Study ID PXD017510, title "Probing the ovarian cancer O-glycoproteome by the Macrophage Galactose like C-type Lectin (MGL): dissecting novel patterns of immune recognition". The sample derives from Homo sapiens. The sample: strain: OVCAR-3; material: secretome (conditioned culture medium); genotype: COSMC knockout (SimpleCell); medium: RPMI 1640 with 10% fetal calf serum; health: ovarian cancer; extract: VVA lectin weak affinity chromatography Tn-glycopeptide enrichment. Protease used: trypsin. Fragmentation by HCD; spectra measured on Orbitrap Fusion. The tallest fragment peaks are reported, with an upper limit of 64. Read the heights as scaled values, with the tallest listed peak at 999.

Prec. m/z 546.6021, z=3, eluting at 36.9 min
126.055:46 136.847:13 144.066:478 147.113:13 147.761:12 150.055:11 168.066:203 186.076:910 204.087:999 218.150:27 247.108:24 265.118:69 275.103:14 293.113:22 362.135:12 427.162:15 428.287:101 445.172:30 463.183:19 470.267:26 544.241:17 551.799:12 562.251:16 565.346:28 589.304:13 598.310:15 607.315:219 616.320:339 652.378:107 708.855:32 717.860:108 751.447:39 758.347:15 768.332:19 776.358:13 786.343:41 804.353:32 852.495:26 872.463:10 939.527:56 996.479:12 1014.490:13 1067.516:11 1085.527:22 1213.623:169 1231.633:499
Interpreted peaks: 147.11 -> y1; 218.15 -> y2; 428.29 -> y4; 565.35 -> y5; 652.38 -> y6; 751.45 -> y7; 293.11 -> b2; 275.10 -> b2-H2O; 265.12 -> a2
Candidate: EYS[HexNAc]T[HexNAc]VSHPIAK [0.40]; alternatively something else [0.60]